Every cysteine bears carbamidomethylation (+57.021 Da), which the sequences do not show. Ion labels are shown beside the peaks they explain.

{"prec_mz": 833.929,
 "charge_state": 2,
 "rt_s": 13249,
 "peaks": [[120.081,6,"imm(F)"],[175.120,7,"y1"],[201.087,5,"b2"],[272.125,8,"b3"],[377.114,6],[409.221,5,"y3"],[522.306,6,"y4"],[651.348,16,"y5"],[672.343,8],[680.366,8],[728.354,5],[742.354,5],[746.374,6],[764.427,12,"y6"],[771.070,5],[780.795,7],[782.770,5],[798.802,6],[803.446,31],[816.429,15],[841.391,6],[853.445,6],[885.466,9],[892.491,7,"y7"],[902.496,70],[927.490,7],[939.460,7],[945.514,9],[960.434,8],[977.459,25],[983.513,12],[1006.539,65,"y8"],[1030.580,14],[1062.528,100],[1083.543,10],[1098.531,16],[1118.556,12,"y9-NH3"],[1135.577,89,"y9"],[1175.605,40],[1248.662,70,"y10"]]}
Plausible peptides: {"AEAFLENQIELFSR": 0.99}
Calculated mass: 1665.8362 Da
Explained intensity: 41%
Cleavages seen: 11 of 13
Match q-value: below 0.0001
Measured neutral mass: 1665.843 Da

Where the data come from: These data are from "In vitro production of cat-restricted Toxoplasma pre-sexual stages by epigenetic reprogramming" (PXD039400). The study's record names Homo sapiens and Toxoplasma gondii RH. Recorded for this sample: strain: RH AP2XII-1 mAID / AP2XI-2 mAID; material: infected human foreskin fibroblast cells; genotype: AP2XII-1 and AP2XI-2 conditional double knockdown (auxin-inducible degron); treatment: indole-3-acetic acid (AP2 depletion); time: 48 h; medium: DMEM with 10% fetal bovine serum. Protease: trypsin. Measurements were performed with Q Exactive HF as the instrument.